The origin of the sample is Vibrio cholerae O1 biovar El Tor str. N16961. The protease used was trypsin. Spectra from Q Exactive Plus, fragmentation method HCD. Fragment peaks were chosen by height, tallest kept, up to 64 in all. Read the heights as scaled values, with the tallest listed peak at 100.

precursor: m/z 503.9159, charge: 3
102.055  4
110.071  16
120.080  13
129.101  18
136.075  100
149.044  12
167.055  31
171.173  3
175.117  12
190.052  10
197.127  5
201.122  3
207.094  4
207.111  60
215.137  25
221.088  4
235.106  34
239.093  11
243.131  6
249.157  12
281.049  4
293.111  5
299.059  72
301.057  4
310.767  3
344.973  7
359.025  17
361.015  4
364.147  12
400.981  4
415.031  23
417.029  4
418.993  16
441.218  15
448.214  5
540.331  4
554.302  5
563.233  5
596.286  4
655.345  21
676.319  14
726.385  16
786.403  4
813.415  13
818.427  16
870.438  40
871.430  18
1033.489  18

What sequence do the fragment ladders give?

The precursor sits at m/z 503.9159 with charge 3+, so the neutral mass is 1508.726 Da.

y ladder, read from the C-terminal end, beginning with water plus a proton (19.018):
y1 175.117: +156.099 = R
y3 441.218: +266.101 = maybe E + H; order not shown
y4 554.302: +113.084 = L/I
y5 655.345: +101.043 = T
y6 726.385: +71.040 = A
y7 813.415: +87.030 = S
y8 870.438: +57.023 = G
y9 1033.489: +163.051 = Y
End of the y ladder to MH+: 476.24 = an unread stretch

Stepping through the b ions from the N-terminus, beginning from a proton (1.007):
b2 235.106: +234.099 = maybe A + Y, or F + S, or H + P; order not shown
b3 364.147: +129.041 = E

b 364.147 plus y 1033.489 differs from the neutral mass plus two protons by 113.10 = L/I

Sequence with mass gaps: (234.099 Da)ELYGSATL(266.101 Da)R. L is written for L/I.

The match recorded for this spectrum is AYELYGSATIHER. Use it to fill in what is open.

Gap 234.099 -> AY (234.100)
Gap 266.101 -> HE (266.102)
Peptide mass: 1508.726 Da (calculated).

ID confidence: near certain, 99%
Fragment assignments:
136.075  immonium Y
207.111  a(2)
870.438  y(8)
235.106  b(2)
215.137  int(TI)
655.345  y(5)
1033.489  y(9)
726.385  y(6)
110.071  immonium H
441.218  y(3)
813.415  y(7)
175.117  y(1)
364.147  b(3)
243.131  int(EL)
293.111  int(YE)
554.302  y(4)
197.127  int(TI-H2O)
102.055  immonium E